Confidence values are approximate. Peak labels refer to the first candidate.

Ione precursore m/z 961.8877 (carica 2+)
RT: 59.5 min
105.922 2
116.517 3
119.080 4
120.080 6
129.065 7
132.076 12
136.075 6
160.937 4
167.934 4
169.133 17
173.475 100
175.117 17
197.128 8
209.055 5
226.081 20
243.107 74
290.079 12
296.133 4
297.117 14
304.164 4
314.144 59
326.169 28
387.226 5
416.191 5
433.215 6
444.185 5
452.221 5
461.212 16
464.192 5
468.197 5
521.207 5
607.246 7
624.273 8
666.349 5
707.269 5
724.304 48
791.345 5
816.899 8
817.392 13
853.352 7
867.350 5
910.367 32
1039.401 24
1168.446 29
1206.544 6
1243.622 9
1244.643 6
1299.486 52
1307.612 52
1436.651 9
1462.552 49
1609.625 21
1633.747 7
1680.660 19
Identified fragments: 175.117 = y(1), 304.164 = y(2), 464.192 = y(3), 724.304 = y(5), 853.352 = y(6), 910.367 = y(7), 1039.401 = y(8), 1168.446 = y(9), 1299.486 = y(10), 1462.552 = y(11), 1609.625 = y(12), 1680.660 = y(13), 243.107 = b(2), 314.144 = b(3), 461.212 = b(4), 624.273 = b(5), 707.269 = y(5)-NH3, 226.081 = b(2)-NH3, 296.133 = b(3)-H2O, 297.117 = b(3)-NH3, 444.185 = b(4)-NH3, 607.246 = b(5)-NH3, 433.215 = a(4), 120.080 = Imm-F, 136.075 = Imm-Y
Best hit: NQAFYMEEGEPYC(cam)ER
Est. probability: 99%
Modifications: carbamidomethylation on C13
Elemental formula: C82H115N21O29S2
Calculated mass: 1921.7611 Da
Error: -0.1 ppm
Intensity explained: 60%
Cleavages seen: 12 of 14
Observed mass: 1921.761 Da
Residues whose order the peaks leave open: N1-Q2, P11-Y12
Probable co-eluting peptide: EC(cam)PVEPNDTVDTLYNR [z=2] - 290.079 = b(2), 452.221 = y(3), 666.349 = y(5), 1307.612 = y(11), 1436.651 = y(12)

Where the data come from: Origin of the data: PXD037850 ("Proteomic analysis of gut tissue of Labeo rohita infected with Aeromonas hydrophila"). The biological source of the sample is Labeo rohita. Sample conditions: material: intestine tissue; treatment: vehicle (PBS injection); time: 48 hours post infection. Digestion was done with trypsin. Acquired on Orbitrap Fusion with HCD.